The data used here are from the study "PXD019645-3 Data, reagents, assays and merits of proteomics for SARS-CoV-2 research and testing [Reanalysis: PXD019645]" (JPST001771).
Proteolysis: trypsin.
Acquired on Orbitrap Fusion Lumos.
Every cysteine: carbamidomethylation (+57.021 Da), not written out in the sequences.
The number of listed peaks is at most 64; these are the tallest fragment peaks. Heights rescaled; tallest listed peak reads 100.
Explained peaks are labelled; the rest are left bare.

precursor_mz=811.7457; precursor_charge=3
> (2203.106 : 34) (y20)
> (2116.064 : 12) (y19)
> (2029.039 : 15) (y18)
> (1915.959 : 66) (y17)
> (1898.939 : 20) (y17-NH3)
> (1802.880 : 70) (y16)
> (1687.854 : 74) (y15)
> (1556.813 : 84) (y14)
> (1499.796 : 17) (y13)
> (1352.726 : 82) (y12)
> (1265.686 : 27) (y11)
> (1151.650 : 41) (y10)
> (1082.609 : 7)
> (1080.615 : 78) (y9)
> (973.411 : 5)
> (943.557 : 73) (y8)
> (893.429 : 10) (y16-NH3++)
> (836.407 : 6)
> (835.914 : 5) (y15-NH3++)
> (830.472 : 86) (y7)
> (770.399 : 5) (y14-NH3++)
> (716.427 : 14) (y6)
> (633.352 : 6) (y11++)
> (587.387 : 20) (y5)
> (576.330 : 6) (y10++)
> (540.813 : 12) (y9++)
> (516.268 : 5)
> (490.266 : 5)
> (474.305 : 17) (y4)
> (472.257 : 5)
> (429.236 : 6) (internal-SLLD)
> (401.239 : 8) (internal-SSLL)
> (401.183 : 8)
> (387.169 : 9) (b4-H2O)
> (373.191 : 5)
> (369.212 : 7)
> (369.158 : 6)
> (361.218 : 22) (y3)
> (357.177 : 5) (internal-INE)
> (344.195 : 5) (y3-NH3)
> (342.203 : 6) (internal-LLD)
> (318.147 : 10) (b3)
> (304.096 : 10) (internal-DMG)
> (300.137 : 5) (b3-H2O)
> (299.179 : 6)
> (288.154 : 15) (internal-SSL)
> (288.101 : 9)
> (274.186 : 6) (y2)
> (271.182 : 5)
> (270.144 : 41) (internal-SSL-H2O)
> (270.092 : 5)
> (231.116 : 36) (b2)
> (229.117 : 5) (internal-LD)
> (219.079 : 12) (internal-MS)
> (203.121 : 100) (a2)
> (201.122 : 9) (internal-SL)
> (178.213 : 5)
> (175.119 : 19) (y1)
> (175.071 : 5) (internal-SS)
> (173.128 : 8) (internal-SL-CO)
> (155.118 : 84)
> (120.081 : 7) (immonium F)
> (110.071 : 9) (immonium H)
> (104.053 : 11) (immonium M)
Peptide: VMSSLLDMGFSNAHINELLSVR [0.99]
Formula: C105H173N29O33S2; Calculated mass: 2432.2192 Da; Explained intensity: 88%; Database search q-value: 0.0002